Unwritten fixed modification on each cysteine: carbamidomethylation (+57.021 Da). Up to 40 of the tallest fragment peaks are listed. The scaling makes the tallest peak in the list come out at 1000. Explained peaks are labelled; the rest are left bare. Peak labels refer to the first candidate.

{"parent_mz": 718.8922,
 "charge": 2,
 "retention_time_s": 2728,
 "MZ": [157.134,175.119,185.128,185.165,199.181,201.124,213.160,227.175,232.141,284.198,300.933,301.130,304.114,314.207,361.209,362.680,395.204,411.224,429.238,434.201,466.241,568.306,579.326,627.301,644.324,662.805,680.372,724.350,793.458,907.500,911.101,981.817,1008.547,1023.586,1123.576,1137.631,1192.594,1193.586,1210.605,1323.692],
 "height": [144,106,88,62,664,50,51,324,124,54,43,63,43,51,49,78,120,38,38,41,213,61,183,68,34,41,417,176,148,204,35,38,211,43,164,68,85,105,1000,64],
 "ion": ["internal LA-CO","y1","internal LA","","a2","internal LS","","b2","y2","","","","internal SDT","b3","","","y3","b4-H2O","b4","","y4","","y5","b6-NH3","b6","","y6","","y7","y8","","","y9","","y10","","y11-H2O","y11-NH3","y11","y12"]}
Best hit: ILSDTNLTLAYGR [secure, 99%]
PTMs: none | Theoretical neutral mass: 1435.7671 Da | Matched intensity: 84% | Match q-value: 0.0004 | Observed mass: 1435.770 Da | Order not shown by the fragments: none

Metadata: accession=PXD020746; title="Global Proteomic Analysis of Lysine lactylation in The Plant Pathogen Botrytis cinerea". Conditions of this sample: organism: Botrytis cinerea; strain: B05.10; material: mycelium; genotype: wild type; medium: YEPD; extract: anti-lactyllysine enriched tryptic peptides. Proteolysis was carried out with trypsin. Peptides were fragmented with HCD and the spectra were recorded on Q Exactive HF.